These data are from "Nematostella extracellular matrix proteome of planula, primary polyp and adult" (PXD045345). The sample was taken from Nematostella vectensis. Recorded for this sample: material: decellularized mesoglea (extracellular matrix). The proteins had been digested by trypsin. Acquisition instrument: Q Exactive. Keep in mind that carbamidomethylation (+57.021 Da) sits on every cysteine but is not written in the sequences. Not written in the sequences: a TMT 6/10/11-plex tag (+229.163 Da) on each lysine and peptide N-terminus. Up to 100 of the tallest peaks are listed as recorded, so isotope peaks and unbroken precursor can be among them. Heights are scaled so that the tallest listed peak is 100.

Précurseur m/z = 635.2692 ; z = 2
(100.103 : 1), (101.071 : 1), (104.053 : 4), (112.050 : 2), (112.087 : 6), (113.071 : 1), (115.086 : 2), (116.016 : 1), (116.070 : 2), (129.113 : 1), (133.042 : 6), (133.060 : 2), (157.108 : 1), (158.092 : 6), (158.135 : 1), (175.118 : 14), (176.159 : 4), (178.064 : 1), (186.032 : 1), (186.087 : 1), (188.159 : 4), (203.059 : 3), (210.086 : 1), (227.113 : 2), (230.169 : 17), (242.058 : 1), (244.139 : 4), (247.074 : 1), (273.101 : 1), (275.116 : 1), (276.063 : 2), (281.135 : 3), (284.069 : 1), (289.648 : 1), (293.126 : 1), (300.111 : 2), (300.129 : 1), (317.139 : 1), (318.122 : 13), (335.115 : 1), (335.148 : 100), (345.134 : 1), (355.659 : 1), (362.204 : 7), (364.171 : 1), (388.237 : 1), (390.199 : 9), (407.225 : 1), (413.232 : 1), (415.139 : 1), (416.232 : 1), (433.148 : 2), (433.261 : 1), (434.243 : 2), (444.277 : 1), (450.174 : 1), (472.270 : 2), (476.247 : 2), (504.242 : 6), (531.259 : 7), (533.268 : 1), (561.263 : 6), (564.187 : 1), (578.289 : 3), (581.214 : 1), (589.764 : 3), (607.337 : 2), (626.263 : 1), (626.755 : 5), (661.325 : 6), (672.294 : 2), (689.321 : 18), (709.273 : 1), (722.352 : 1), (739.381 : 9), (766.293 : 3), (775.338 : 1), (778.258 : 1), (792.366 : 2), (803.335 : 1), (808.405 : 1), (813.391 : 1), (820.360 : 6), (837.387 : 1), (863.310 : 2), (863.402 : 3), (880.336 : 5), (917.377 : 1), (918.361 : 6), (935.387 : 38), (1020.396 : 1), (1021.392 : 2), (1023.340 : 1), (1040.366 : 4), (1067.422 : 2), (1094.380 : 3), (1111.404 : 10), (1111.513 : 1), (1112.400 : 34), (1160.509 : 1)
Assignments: y1 +R (175.118), y2 +C (335.148), y3 +D (450.174), y4 +M (581.214), y5 +Q (709.273), y6 +G (766.293), y7 +N (880.336), b1 +C (390.199), b2 +N (504.242), b3 +G (561.263), b4 +Q (689.321), b5 +M (820.360), b6 +D (935.387), y1-H2O (157.108), y1-NH3 (158.092), y2-H2O (317.139), y2-NH3 (318.122), y3-NH3 (433.148), y4-NH3 (564.187), y7-NH3 (863.310), b4-NH3 (672.294), b5-NH3 (803.335), b6-H2O (917.377), b6-NH3 (918.361), a1 (362.204), a2 (476.247), a3 (533.268), a4 (661.325), a5 (792.366), precursor-H2O 2+ (626.263), precursor-NH3 2+ (626.755), internal-GQ (186.087), internal-MD (247.074), internal-DC (276.063), internal-NGQ (300.129), imm(Q) (101.071), imm(M) (104.053), imm(R-NH3) (112.087), imm(R) (129.113), imm(C(cam)) (133.042), cleaved tag (230.169)
Peptide: CNGQMDCR
Estimated probability: 99%
PTMs: only the fixed ones
Monoisotopic mass: 1268.5263 Da
Precursor mass error: -1.9 ppm
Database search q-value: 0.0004
Precursor neutral mass: 1268.524 Da
Stretches of unproven order: none